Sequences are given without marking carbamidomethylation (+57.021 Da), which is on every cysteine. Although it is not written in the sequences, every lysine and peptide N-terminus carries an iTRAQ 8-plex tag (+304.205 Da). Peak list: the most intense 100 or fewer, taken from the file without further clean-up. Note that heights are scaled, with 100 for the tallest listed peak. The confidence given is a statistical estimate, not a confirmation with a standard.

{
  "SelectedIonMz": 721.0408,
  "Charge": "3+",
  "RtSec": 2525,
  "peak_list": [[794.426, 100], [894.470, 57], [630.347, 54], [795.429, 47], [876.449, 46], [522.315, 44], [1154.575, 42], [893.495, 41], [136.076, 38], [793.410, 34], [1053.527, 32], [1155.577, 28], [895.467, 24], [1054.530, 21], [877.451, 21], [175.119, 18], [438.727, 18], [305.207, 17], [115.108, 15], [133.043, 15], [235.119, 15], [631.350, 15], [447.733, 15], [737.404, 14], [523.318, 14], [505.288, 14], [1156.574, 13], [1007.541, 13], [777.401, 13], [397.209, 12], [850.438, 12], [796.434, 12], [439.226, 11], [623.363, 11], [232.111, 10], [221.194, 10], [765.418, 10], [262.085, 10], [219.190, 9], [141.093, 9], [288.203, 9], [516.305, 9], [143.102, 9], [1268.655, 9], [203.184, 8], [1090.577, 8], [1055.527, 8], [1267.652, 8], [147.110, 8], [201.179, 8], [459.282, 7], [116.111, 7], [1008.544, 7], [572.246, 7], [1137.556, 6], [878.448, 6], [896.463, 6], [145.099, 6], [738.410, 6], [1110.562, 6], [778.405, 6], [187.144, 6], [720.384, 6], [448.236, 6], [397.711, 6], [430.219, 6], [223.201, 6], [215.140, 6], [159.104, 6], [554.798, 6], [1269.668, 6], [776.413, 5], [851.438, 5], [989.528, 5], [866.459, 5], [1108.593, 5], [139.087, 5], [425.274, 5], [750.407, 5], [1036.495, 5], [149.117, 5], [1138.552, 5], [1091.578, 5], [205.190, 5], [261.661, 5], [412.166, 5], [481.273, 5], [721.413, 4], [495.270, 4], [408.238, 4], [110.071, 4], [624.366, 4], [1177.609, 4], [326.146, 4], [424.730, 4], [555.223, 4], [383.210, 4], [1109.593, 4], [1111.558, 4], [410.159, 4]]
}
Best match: PGGNYTITCVGNTPHLR
Confidence: very strong
PTMs: only the fixed ones
Molecular formula: C86[13C]7H149N28[15N]O28S
Monoisotopic mass: 2160.1053 Da
Matched intensity: 77%
Bond coverage: 14 of 16
Neutral mass: 2160.101 Da
Labelled peaks:
imm(H): 110.071
tag reporter: 115.108
tag reporter: 116.111
imm(C(cam)): 133.043
imm(Y): 136.076
y1: 175.119
internal-TI-CO: 187.144
internal-TI: 215.140
internal-PH: 235.119
y4^2: 261.661
internal-TC: 262.085
y2: 288.203
y3-NH3: 408.238
b2: 459.282
y4-NH3: 505.288
b3: 516.305
y4: 522.315
y4+i: 523.318
y5: 623.363
y5+i: 624.366
b4: 630.347
b4+i: 631.350
y6: 737.404
y6+i: 738.410
a5: 765.418
y7-H2O: 776.413
y7-NH3: 777.401
y7-NH3+i: 778.405
b5: 793.410
y7: 794.426
y7+i: 795.429
y7+2i: 796.434
b6-H2O: 876.449
b6-H2O+i: 877.451
b6-H2O+2i: 878.448
y8: 893.495
b6: 894.470
b6+i: 895.467
b6+2i: 896.463
b7-H2O: 989.528
b7: 1007.541
b7+i: 1008.544
y9-NH3: 1036.495
y9: 1053.527
y9+i: 1054.530
y9+2i: 1055.527
b8-H2O: 1090.577
b8-H2O+i: 1091.578
b8: 1108.593
b8+i: 1109.593
y10-NH3: 1137.556
y10-NH3+i: 1138.552
y10: 1154.575
y10+i: 1155.577
y10+2i: 1156.574
y11: 1267.652
y11+i: 1268.655
y11+2i: 1269.668

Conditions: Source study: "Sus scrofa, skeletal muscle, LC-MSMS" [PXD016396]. The analysed material came from Sus scrofa domesticus. Conditions of this sample: run type: fraction series; strain: Duroc x Landrace x Large White crossbred; material: longissimus dorsi skeletal muscle; multiplexed diets: control (1.31% lysine), lysine deficiency (0.83% lysine), lysine rescue, pooled reference; fraction: 8. The proteins had been digested by trypsin. Acquisition details: instrument Orbitrap Fusion, fragmentation HCD.